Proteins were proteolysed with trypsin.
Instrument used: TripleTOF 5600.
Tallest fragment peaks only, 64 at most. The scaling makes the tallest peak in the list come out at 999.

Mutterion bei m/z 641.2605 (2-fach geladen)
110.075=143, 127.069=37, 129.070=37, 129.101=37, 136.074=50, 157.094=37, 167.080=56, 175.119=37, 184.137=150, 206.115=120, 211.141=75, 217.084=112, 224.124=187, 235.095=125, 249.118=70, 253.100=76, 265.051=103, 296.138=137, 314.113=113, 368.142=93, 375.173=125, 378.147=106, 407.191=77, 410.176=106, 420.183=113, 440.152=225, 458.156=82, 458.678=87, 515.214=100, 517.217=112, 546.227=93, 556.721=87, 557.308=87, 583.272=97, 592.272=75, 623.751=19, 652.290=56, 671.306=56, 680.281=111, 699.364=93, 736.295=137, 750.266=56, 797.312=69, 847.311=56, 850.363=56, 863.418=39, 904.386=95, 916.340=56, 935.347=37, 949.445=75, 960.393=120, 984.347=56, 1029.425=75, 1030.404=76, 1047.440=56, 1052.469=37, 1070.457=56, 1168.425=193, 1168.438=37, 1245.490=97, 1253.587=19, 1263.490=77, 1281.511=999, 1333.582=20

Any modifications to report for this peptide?
Yes, this peptide has phosphorylation on S3.

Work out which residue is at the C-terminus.
Aspartate, i.e. D.

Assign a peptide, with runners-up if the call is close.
{"IPS[+79.9663]PAHNYSTD": "very strong"}

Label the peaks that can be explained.
* 1168.425 = y10
* 736.295 = y6
* 235.095 = y2
* 960.393 = b8
* 217.084 = y2-H2O
* 378.147 = b3
* 515.214 = b9-H2O 2+
* 904.386 = y8
* 546.227 = b5
* 699.364 = b7-H3PO4
* 1030.404 = b9-NH3
* 1029.425 = b9-H2O
* 211.141 = b2
* 592.272 = precursor-H3PO4 2+
* 949.445 = b9-H3PO4
* 1047.440 = b9
* 1070.457 = y10-H3PO4
* 136.074 = imm Y

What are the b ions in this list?
b2, b3, b5, b8 and b9.

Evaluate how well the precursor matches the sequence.
Theoretical m/z = 641.2610, thus error = -0.8 ppm.

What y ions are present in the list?
y2, y6, y8 and y10.

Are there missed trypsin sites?
None present.